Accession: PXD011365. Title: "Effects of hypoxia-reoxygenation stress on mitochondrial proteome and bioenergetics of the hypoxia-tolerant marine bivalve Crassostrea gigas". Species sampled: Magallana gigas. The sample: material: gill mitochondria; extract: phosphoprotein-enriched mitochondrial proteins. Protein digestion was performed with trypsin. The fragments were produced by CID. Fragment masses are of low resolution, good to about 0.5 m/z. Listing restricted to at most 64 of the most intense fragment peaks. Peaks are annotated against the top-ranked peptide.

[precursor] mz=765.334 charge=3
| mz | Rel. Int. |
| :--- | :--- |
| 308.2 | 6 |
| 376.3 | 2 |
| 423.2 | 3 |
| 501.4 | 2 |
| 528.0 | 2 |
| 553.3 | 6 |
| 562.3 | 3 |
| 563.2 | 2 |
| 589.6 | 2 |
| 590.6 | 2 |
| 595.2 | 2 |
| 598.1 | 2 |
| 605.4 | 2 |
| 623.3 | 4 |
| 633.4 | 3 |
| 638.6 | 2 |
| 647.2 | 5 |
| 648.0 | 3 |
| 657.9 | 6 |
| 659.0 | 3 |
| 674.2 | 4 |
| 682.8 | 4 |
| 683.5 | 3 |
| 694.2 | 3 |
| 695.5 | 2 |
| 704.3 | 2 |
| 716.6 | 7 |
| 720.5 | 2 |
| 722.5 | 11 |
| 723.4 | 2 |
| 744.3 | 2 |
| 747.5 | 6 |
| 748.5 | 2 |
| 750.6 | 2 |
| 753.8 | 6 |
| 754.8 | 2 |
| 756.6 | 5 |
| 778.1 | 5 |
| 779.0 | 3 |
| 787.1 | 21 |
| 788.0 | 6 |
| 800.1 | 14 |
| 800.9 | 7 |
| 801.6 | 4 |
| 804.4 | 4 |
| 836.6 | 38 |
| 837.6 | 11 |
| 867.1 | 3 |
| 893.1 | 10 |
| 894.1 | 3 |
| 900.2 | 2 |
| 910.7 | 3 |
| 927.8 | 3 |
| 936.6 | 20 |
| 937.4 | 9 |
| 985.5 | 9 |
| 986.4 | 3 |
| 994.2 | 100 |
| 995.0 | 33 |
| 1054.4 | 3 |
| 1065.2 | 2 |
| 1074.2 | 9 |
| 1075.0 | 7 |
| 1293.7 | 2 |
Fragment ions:
| m/z | ion |
|---|---|
| 308.2 | b2 |
| 376.3 | y4 |
| 423.2 | b3 |
| 528.0 | y9++ |
| 562.3 | y5 |
| 605.4 | b5-H2O |
| 623.3 | b5 |
| 657.9 | y11++ |
| 704.3 | b6-H2O |
| 722.5 | y12++ or b6 |
| 787.1 | y13++ |
| 804.4 | y7 |
| 836.6 | y14++ |
| 867.1 | b14++ |
| 893.1 | y15++ |
| 936.6 | y16++ |
| 994.2 | y17++ |
| 1074.2 | y18++ |
ID: FC[+57.0215]DSLVEEMEHLNQWSGGR, probability 0.99
Molecular formula: C97H144N28O33S2; Monoisotopic mass: 2292.9892 Da; Share of listed intensity explained: 53%; Species: Magallana gigas; Observed mass: 2292.980 Da; Order taken from the database: M9-E10, H11-L12, N13-Q14, S16-R19